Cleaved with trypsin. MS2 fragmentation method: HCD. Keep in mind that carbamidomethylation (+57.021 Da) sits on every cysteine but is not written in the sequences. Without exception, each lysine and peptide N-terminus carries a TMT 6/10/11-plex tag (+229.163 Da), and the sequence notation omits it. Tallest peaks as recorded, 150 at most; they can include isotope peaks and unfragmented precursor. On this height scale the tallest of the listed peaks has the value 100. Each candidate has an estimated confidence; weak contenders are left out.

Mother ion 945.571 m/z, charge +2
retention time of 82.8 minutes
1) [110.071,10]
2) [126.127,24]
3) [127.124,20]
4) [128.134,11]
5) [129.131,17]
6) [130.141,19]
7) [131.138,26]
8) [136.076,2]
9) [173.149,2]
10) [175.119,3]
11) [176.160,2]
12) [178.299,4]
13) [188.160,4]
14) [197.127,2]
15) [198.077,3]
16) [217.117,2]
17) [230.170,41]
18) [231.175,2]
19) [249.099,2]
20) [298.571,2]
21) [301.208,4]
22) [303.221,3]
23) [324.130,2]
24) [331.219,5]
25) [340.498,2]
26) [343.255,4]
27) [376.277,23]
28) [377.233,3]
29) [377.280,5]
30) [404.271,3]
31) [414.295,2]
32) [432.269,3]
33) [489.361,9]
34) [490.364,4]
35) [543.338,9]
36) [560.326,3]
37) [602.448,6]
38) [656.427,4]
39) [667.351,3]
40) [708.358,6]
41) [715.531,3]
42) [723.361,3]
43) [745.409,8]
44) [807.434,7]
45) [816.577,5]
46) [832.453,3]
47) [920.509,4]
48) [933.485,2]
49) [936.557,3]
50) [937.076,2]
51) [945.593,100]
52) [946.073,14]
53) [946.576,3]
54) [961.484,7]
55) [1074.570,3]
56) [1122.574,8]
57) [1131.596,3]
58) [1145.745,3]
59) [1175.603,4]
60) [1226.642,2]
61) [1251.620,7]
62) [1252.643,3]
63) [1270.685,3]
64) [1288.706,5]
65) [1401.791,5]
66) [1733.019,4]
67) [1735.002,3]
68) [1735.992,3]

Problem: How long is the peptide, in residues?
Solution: 13 amino acid residues.

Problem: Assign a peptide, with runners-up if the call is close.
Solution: TTQGQSELTLLLK
Confidence: 99%
Next best: none

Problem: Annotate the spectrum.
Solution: 230.17 -> cleaved tag, 131.14 -> reporter, 126.13 -> reporter, 376.28 -> y1, 127.12 -> reporter, 130.14 -> reporter, 129.13 -> reporter, 128.13 -> reporter, 489.36 -> y2, 745.41 -> b5, 961.48 -> b7, 602.45 -> y3, 1401.79 -> b11, 1288.71 -> b10, 377.28 -> y1 isotope, 816.58 -> y5, 331.22 -> b1, 1175.60 -> b9, 490.36 -> y2 isotope, 303.22 -> a1, 432.27 -> b2, 936.56 -> precursor-18^2, 560.33 -> b3, 715.53 -> y4, 1074.57 -> b8, 1145.75 -> y8, 404.27 -> a2, 1270.69 -> b10-18, 933.49 -> a7, 231.18 -> cleaved tag isotope

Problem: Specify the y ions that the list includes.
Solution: y1, y2, y3, y4, y5 and y8.

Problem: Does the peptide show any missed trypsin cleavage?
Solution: None were missed.

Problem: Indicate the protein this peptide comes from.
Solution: eIF5-mimic protein 2 (BZW1, Q7L1Q6, Homo sapiens), residues 332 to 344; it is shared, with other genes numbering 1.